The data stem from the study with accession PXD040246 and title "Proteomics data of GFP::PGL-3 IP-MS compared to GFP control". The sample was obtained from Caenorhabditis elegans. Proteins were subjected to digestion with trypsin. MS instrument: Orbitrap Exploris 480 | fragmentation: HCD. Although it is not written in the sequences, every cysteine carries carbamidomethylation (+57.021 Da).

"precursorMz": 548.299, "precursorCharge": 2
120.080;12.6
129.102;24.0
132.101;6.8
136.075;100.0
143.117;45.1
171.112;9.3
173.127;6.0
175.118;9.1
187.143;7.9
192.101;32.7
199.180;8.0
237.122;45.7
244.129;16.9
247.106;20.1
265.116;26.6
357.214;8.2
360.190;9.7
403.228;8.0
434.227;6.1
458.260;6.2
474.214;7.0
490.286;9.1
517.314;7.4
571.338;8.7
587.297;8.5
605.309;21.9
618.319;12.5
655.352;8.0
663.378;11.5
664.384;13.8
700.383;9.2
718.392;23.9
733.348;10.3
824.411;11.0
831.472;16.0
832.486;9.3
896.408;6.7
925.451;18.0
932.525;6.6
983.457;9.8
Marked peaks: 132.10 (y1), 136.08 (Imm-Y), 237.12 (a2), 244.13 (internal-DK), 247.11 (b2-18), 265.12 (b2), 360.19 (b3-18), 458.26 (internal-LDKT), 474.21 (internal-DKTE), 490.29 (y4), 587.30 (y5-18), 605.31 (y5), 700.38 (y6-18), 718.39 (y6), 831.47 (y7), 932.53 (y8)
Proposed sequence: YTILDKTEL
Reliability: very strong, 99%
Elemental formula: C50H82N10O17; Calculated monoisotopic mass: 1094.5859 Da; Backbone bonds with an ion: 6 of 8; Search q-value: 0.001; Protein match: Thioredoxin domain-containing protein (erp-44.1, Q304D5); Location: 403-411; Organism: Caenorhabditis elegans